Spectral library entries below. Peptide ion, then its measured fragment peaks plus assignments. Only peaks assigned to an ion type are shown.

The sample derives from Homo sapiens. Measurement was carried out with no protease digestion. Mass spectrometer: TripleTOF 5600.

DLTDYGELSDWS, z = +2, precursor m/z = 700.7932
201.12 (rel. 90)[a2] 229.12 (rel. 100)[b2]
292.13 (rel. 52)[y2] 312.15 (rel. 30)[b3-H2O]
330.16 (rel. 31)[b3] 607.27 (rel. 40)[y5]
608.25 (rel. 70)[b5] 665.27 (rel. 40)[b6]
776.32 (rel. 42)[b7-H2O] 794.32 (rel. 70)[b7]
889.39 (rel. 44)[b8-H2O] 907.39 (rel. 68)[b8]
1109.47 (rel. 36)[b10]
Match confidence: 99%